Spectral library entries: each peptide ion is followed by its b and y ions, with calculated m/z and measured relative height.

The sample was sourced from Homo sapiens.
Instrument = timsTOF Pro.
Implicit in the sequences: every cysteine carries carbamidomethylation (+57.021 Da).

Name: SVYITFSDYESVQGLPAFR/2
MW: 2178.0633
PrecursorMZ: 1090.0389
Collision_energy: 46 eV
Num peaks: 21
350.171 51 b3
393.224 34 y3
463.255 38 b4
490.277 100 y4
564.303 30 b5
603.361 27 y5
660.383 31 y6
711.371 34 b6
788.441 66 y7
798.403 29 b7
887.510 42 y8
913.430 32 b8
974.542 25 y9
1103.584 33 y10
1205.536 28 b10
1266.648 27 y11
1381.675 31 y12
1468.707 7 y13
1519.695 29 b13
1615.775 20 y14
1689.801 24 b15

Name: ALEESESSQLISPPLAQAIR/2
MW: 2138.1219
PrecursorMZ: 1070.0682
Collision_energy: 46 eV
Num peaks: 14
487.299 39 y4
530.246 89 b5
558.336 64 y5
768.473 81 y7
833.352 54 b8
865.525 85 y8
952.557 100 y9
961.411 89 b9
1065.641 47 y10
1074.495 21 b10
1178.726 85 y11
1187.579 54 b11
1274.611 79 b12
1371.664 97 b13

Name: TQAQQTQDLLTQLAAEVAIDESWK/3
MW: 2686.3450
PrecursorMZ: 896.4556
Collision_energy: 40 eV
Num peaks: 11
420.224 59 y3
549.267 42 y4
557.268 61 b5
664.294 55 y5
786.374 54 b7
848.415 68 y7
901.401 34 b8
947.483 25 y8
1076.526 43 y9
1127.569 30 b10
1147.563 100 y10

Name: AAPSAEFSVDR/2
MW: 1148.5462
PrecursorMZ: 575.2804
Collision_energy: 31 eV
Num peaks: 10
290.146 15 y2
389.214 33 y3
398.203 22 b5
476.246 28 y4
623.315 89 y5
752.357 28 y6
823.394 39 y7
910.427 100 y8
975.442 13 b10
1007.479 33 y9

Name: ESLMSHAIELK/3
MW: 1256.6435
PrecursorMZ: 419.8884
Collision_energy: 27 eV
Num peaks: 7
389.239 66 y3
399.229 77 y7²⁺
502.324 80 y4
573.361 97 y5
710.420 100 y6
797.452 55 y7
869.419 73 b8

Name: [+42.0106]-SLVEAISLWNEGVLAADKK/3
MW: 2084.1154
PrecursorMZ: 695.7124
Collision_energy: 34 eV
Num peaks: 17
342.202 79 b3
390.235 93 y3
471.245 56 b4
532.309 42 y5
542.282 73 b5
615.828 63 y11²⁺
645.393 46 y6
655.366 40 b6
715.886 58 y13²⁺
772.428 83 y14²⁺
801.483 40 y8
807.946 98 y15²⁺
872.467 100 y16²⁺
922.002 88 y17²⁺
930.525 18 y9
1041.562 58 b9
1044.568 7 y10